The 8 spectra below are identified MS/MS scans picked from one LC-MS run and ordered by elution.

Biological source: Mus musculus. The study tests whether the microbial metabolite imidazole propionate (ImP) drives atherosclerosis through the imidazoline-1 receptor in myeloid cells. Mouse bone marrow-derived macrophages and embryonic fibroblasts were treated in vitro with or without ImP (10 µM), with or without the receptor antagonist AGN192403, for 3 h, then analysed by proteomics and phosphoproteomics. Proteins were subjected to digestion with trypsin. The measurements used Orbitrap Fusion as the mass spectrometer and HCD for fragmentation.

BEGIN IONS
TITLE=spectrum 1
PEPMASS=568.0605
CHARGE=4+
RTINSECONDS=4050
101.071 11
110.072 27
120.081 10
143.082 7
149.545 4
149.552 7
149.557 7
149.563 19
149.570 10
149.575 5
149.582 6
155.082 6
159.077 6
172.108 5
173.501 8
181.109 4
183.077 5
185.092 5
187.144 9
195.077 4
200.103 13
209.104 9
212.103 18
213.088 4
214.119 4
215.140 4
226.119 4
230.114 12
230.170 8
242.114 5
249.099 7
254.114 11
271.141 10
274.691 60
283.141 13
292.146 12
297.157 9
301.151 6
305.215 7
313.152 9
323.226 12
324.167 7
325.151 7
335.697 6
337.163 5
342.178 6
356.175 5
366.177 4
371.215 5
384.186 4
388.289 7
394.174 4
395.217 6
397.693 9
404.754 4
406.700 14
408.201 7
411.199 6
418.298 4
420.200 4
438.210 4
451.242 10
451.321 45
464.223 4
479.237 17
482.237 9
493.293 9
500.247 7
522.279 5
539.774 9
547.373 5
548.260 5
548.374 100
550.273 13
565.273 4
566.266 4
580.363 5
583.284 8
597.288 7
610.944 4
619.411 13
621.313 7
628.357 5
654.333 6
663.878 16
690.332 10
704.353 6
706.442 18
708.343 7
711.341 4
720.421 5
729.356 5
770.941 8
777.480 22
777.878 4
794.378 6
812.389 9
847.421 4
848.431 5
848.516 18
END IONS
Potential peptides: {"QAAASATQTIAAAQHAASAPK(+304.21)": "very strong, 99%"}
Bonds covered: 15 of 20; Species: Mus musculus; Residues the ladder does not order: Q1-A2, S5-A6, T7-Q8, A12-Q14
Peaks accounted for:
101.071 a1
110.072 imm H
143.082 int AA
159.077 int AS
172.108 a2
181.109 int HA-CO
183.077 b2-NH3
187.144 int TI-CO
200.103 b2
209.104 int HA
212.103 int TQ-H2O
214.119 int AAA
215.140 int TI
230.114 int TQ
254.114 b3-NH3
271.141 b3
274.691 y2++
283.141 int ATQ-H2O
301.151 int ATQ
305.215 tag ion
324.167 b4-H2O
325.151 b4-NH3
337.163 int AQH
342.178 b4
408.201 int AAQH
411.199 b5-H2O
451.321 y1
482.237 b6-H2O
493.293 y7++
500.247 b6
548.374 y2
583.284 b7-H2O
619.411 y3
628.357 y10++
663.878 y11++
706.442 y4
711.341 b8-H2O
720.421 y12++
729.356 b8
770.941 y13++
777.480 y5
812.389 b9-H2O
848.516 y6

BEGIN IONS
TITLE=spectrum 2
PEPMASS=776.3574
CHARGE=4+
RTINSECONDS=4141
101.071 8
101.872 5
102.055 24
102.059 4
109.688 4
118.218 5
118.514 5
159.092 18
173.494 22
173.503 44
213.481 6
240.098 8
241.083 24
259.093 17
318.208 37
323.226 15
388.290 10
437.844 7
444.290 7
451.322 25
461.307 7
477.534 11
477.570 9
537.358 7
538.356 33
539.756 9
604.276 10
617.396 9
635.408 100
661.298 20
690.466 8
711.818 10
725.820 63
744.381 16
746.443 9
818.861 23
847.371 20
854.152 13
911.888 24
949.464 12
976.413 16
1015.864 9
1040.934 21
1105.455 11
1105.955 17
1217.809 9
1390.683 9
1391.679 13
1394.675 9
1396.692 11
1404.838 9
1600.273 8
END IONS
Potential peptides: {"(+304.21)-REDEDEENEWGEEEEEQPSK(+304.21) via the M+1 peak": "very strong, 98%"}
Bonds covered: 14 of 19; Species: Mus musculus; Residues the ladder does not order: R1-D5, E16-Q17
Peaks accounted for:
101.071 imm Q
102.055 imm E
159.092 imm W
241.083 int EE-H2O
259.093 int EE
318.208 y3++
451.322 y1
538.356 y2
539.756 b6++
604.276 b7++
617.396 y3-H2O
635.408 y3
661.298 b8++
725.820 b9++
746.443 y4-NH3
818.861 b10++
847.371 b11++
911.888 b12++
949.464 b5
976.413 b13++
1040.934 b14++
1105.455 b15++
1105.955 b15++ iso1
1390.683 y9-H2O
1391.679 y9-H2O iso1

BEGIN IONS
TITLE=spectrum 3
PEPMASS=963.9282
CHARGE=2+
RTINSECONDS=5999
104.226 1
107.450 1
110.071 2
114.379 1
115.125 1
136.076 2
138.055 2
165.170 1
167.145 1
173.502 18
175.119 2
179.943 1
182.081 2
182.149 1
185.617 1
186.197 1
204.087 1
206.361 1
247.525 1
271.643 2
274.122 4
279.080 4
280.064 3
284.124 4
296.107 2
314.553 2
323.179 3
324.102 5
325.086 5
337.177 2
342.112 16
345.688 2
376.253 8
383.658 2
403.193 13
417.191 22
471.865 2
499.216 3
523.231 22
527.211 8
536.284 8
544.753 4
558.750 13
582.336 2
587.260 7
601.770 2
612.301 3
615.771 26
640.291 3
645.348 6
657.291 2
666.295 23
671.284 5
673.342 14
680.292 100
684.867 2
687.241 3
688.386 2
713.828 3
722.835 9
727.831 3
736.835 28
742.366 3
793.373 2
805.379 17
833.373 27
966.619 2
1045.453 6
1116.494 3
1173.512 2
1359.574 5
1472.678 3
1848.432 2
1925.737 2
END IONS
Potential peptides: {"(+304.21)-AC(+57.02)HC(+57.02)PDAGGELIC(+57.02)Y": "very strong, 99%"}
Bonds covered: 12 of 13; Species: Mus musculus; Termini: one end was not made by the enzyme; Residues the ladder does not order: P5-D6
Peaks accounted for:
110.071 imm H
136.076 imm Y
182.081 y1
274.122 int IC(+57.02)
284.124 int PDA
324.102 y2-H2O
342.112 y2
376.253 b1
527.211 int PDAGGE
536.284 b2
558.750 b7++
587.260 b8++
615.771 b9++
645.348 a3
671.284 b10-H2O++
673.342 b3
680.292 b10++
727.831 b11-H2O++
736.835 b11++
793.373 b12++
805.379 a4
833.373 b4
1045.453 b6
1116.494 b7
1173.512 b8
1359.574 b10

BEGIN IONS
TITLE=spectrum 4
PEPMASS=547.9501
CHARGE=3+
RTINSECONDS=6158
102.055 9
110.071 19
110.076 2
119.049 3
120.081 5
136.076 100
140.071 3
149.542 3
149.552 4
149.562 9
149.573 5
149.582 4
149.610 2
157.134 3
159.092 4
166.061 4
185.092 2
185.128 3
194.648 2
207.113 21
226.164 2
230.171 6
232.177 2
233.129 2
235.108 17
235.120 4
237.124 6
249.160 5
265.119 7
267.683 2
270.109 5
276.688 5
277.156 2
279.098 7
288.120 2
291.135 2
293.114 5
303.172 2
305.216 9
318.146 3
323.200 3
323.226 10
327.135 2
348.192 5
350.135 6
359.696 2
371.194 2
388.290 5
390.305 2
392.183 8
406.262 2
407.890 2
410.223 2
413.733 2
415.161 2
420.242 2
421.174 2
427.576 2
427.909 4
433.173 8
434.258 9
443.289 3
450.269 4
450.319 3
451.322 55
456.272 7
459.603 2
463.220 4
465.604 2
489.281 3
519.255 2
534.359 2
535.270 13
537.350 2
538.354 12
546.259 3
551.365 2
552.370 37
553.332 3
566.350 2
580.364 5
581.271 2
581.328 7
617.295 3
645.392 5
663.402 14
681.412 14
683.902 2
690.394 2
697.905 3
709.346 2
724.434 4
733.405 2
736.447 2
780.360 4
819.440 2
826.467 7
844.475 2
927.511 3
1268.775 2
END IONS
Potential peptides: {"YALYDATYETK(+304.21)": "very strong, 99%"}
Bonds covered: 6 of 10; Residues the ladder does not order: Y1-A2, Y4-T7
Peaks accounted for:
102.055 imm E
136.076 imm Y
157.134 int AL-CO
185.128 int AL
207.113 a2
226.164 y1++
235.108 b2
237.124 int TY-CO
249.160 int LY-CO
265.119 int TY
267.683 y2-H2O++
270.109 int DAT-H2O
276.688 y2++
277.156 int LY
279.098 int YD
288.120 int DAT
293.114 int YE
305.216 tag ion
348.192 b3
350.135 int YDA
392.183 int LYD
413.733 y4-H2O++
451.322 y1
463.220 int ALYD
534.359 y2-H2O
552.370 y2
663.402 y3-H2O
681.412 y3
780.360 b7-H2O
826.467 y4-H2O
844.475 y4
927.511 y5-H2O

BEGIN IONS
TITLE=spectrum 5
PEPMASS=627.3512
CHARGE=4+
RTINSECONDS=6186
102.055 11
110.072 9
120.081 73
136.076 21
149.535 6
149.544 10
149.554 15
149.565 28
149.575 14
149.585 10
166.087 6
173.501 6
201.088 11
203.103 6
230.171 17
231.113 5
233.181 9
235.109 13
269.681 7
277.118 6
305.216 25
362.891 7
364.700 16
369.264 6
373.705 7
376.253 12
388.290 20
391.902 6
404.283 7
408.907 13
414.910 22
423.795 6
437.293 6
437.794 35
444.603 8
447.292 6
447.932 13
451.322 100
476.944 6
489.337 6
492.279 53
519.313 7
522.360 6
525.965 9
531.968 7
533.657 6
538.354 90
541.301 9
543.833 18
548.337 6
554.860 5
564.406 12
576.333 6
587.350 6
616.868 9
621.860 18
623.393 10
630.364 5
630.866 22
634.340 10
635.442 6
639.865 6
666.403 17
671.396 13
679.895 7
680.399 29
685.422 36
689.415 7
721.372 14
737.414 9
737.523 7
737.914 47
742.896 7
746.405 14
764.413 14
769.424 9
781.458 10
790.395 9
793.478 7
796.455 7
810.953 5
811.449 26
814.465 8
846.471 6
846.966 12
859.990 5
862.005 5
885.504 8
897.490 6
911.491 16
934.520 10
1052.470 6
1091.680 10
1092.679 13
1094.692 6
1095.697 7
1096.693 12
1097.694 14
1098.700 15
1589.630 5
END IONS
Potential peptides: {"(+304.21)-K(+304.21)HPDSSVN(+0.98)FAEFSK(+304.21)": "very strong, 99%"}
Bonds covered: 12 of 13; Species: Mus musculus; Residues the ladder does not order: P3-D4
Peaks accounted for:
102.055 imm E
110.072 imm H
120.081 imm F
201.088 int AE
235.109 int FS
269.681 y2++
277.118 int EF
305.216 tag ion
362.891 b4+++
369.264 b1++
391.902 b5+++
437.794 b2++
451.322 y1
492.279 b8+++
538.354 y2
541.301 b9+++
543.833 b4++
587.350 b5++
621.860 b6-H2O++
630.866 b6++
671.396 b7-H2O++
680.399 b7++
685.422 y3
737.523 b1
737.914 b8++
796.455 y4-H2O
811.449 b9++
814.465 y4
846.966 b10++
885.504 y5
911.491 b11++

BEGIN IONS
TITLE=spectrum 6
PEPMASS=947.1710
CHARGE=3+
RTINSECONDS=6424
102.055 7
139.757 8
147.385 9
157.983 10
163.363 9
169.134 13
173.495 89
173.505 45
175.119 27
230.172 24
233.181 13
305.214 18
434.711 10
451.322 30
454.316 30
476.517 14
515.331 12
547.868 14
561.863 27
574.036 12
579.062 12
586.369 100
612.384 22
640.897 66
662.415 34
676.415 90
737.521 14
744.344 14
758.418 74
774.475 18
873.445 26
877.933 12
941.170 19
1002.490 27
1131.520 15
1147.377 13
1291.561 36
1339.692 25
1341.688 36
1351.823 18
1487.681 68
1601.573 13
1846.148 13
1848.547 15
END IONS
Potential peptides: {"(+304.21)-K(+304.21)GISQTGAPVC(+57.02)EEDGDAGLGIR via the M+1 peak": "very strong, 99%"}
Bonds covered: 14 of 21; Residues the ladder does not order: G2-I3, S4-Q5, P9-V10, G15-D16, G18-I21
Peaks accounted for:
102.055 imm E
175.119 y1
305.214 tag ion
454.316 b3++
515.331 y5
561.863 b5++
586.369 y6
612.384 b6++
640.897 b7++
676.415 b8++
737.521 b1
744.344 y14++
758.418 y8
774.475 b10++
873.445 y9
941.170 precursor-NH3+++
1002.490 y10
1131.520 y11
1291.561 y12
1351.823 b8
1487.681 y14

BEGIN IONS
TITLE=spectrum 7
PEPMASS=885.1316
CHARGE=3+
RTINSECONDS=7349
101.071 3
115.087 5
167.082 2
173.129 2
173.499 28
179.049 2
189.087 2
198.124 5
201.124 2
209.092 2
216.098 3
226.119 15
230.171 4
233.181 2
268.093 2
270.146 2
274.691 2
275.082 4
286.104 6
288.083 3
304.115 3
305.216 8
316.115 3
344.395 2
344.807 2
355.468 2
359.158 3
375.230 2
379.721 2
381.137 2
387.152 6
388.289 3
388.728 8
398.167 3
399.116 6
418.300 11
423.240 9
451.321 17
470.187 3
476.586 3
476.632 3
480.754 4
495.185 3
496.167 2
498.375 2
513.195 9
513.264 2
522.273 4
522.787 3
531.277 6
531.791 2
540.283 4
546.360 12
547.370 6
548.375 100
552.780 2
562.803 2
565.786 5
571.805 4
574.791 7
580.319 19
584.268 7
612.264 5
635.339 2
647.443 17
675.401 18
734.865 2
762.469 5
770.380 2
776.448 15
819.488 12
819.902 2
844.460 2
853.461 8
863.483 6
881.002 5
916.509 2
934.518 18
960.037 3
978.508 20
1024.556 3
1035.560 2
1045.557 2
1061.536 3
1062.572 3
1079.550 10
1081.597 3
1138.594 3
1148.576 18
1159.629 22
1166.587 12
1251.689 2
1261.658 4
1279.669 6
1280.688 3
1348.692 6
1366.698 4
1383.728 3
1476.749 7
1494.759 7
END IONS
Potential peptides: {"(+304.21)-LQETSDTSLSQPQN(+0.98)GDVPK(+304.21)": "very strong, 99%"}
Bonds covered: 18 of 18; Species: Mus musculus; Residues the ladder does not order: none
Peaks accounted for:
101.071 imm Q
173.129 int SL-CO
189.087 int TS
198.124 int QP-CO
201.124 int SL
216.098 int SQ
226.119 int QP
274.691 y2++
286.104 int TSD-H2O
288.083 int N(+0.98)GD
304.115 int TSD
305.216 tag ion
359.158 int QET
387.152 int N(+0.98)GDV
398.167 int PQN(+0.98)G
418.300 b1
451.321 y1
513.195 int PQN(+0.98)GD
522.787 y7-H2O++
531.791 y7++
546.360 b2
548.375 y2
571.805 y8-NH3++
580.319 y8++
612.264 int PQN(+0.98)GDV
635.339 y9-H2O++
647.443 y3
675.401 b3
762.469 y4
776.448 b4
819.488 y5
863.483 b5
916.509 y6-H2O
934.518 y6
978.508 b6
1045.557 y7-NH3
1061.536 b7-H2O
1062.572 y7
1079.550 b7
1138.594 a8
1148.576 b8-H2O
1159.629 y8
1166.587 b8
1261.658 b9-H2O
1279.669 b9
1348.692 b10-H2O
1366.698 b10
1476.749 b11-H2O
1494.759 b11

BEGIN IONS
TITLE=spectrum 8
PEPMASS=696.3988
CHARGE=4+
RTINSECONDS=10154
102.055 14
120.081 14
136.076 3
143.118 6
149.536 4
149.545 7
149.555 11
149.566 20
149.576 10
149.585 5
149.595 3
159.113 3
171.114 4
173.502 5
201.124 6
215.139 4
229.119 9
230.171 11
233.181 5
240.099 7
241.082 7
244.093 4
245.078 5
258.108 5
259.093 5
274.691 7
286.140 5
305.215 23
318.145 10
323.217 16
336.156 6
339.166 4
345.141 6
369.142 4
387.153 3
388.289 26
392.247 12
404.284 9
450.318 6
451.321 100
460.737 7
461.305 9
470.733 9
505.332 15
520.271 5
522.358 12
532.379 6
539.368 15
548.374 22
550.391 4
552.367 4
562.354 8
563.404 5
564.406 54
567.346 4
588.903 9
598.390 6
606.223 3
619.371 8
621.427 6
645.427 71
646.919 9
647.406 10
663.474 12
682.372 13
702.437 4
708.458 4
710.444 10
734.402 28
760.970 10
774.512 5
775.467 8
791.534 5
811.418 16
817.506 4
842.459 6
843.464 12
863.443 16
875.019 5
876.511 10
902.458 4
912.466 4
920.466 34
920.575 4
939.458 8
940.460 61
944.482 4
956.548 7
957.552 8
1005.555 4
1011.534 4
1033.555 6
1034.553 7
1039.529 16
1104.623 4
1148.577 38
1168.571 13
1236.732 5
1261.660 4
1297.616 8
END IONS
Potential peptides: {"(+304.21)-SLGGDEGLDITQDVK(+304.21)PPK(+304.21) via the M+1 peak": "very strong, 99%"}
Bonds covered: 16 of 17; Species: Mus musculus; Residues the ladder does not order: Q12-D13
Peaks accounted for:
102.055 imm E
274.691 y2++
286.140 int GLD
305.215 tag ion
323.217 y3++
345.141 int TQD
392.247 b1
451.321 y1
505.332 b2
539.368 y4++
548.374 y2
562.354 b3
588.903 y5++
619.371 b4
645.427 y3
647.406 int DVK(+304.21)
710.444 y7++
734.402 b5
760.970 y8++
775.467 int QDVK(+304.21)
817.506 y9++
863.443 b6
875.019 y10++
902.458 b7-H2O
920.466 b7
1005.555 a8
1033.555 b8
1034.553 b8 iso1
1148.577 b9
1261.660 b10